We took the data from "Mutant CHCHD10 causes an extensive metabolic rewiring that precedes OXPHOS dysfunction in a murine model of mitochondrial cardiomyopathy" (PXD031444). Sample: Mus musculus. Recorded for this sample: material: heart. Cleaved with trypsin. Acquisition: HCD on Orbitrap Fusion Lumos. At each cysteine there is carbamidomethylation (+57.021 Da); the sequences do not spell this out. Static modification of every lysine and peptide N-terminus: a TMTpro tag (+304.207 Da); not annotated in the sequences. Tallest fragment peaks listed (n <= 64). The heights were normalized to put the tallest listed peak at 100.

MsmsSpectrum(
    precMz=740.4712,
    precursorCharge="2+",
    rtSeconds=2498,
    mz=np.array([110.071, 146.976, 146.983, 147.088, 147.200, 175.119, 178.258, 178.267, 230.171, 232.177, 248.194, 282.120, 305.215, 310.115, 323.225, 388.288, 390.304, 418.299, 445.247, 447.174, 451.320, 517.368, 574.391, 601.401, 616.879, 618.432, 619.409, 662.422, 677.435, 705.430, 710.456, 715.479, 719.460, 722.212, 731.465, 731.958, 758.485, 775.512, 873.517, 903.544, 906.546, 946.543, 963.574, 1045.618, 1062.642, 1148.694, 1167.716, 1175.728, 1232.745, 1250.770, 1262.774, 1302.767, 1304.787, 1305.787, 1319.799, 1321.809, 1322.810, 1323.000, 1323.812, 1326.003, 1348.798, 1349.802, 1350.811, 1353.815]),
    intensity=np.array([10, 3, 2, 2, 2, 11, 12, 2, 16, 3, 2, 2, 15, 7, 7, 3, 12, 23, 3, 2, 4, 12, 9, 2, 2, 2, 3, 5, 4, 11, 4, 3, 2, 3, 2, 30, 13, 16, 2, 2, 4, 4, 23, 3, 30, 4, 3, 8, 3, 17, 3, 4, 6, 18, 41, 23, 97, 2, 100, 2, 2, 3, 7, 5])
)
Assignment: LVGMPAKR
Estimated probability: 99%
Modifications: only the fixed ones | Theoretical neutral mass: 1478.9252 Da | Share of listed intensity explained: 33% | Backbone bonds with an ion: 6 of 7 | Protein: Stress-70 protein, mitochondrial (Hspa9, P38647) | Residues: 100-107 | Precursor neutral mass: 1478.928 Da
Annotated peaks: y_7 = 1062.642, prec-17(2+) = 731.958, y_6 = 963.574, b_1 = 418.299, y_4 = 775.512, whole tag = 305.215, y_4-17 = 758.485, a_1 = 390.304, b_2 = 517.368, b_4 = 705.430, y_1 = 175.119, b_3 = 574.391, y_6-17 = 946.543, a_4 = 677.435, y_5 = 906.546, y_7-17 = 1045.618, int PAK = 601.401, b_6 = 873.517, prec-18(2+) = 731.465